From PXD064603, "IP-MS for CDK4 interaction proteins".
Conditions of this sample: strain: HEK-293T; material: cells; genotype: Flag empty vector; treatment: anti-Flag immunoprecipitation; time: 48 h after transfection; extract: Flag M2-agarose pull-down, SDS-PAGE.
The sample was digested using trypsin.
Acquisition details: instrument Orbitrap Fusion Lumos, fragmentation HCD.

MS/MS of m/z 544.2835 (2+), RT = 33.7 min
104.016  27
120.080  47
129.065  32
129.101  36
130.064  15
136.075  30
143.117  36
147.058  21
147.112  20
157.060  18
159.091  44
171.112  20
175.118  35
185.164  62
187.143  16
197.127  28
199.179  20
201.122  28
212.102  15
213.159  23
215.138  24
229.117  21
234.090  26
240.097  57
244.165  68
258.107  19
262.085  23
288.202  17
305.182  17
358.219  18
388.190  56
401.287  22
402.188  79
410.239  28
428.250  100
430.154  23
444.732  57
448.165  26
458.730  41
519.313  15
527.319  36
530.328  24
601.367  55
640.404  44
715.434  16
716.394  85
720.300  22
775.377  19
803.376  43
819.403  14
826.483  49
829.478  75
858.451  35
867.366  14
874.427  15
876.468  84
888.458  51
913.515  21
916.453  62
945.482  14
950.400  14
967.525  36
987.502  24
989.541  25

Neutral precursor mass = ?
The value is 1086.552 Da, the product of (m/z − 1.00728) and 2.

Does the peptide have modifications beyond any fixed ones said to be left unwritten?
Yes. What should be reported: propionamide on C1.

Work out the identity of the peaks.
* 129.101 = y1-H2O+
* 147.058 = a1+
* 147.112 = y1+
* 159.091 = W immonium
* 234.090 = a2+
* 244.165 = y2+
* 262.085 = b2+
* 410.239 = y4-H2O+
* 428.250 = y4+
* 430.154 = b3-H2O+
* 448.165 = b3+
* 527.319 = y5+
* 640.404 = y6+
* 826.483 = y7+
* 913.515 = y8+

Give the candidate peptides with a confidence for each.
C[+71.0371]SWLVPSPK [high]

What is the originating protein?
Inactive hydroxysteroid dehydrogenase-like protein 1 (HSDL1, Q3SXM5), residues 265 to 273.

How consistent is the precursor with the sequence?
Compared with the calculated m/z (544.2839), the error amounts to -0.7 ppm.